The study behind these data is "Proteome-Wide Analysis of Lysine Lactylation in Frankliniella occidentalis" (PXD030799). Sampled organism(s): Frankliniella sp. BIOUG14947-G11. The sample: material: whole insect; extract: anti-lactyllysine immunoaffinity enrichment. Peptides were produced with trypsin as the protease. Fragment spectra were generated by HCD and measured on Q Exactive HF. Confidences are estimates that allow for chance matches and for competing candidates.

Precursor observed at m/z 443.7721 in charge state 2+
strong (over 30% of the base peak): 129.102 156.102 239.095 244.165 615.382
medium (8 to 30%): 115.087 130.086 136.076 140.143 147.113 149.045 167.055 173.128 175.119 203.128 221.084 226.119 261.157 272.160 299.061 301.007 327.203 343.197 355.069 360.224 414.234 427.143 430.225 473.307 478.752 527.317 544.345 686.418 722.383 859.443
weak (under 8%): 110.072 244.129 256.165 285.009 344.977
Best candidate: K(+72.02)AAALVNK - 0.90
Elemental formula: C39H71N11O12
Bond coverage: 7 of 7
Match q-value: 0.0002
Protein match: fumarate hydratase (LOC113211942, A0A6J1T3T7)
Neutral mass: 885.530 Da
Order not shown by the fragments: none
Fragment assignments: 147.11: y1 | 261.16: y2 | 360.22: y3 | 473.31: y4 | 544.35: y5 | 615.38: y6 | 686.42: y7 | 272.16: b2 | 343.20: b3 | 414.23: b4 | 527.32: b5 | 129.10: y1-18 | 130.09: y1-17 | 244.13: y2-17 | 173.13: a1 | 244.17: a2 | 256.17: int AAL | 327.20: int LVN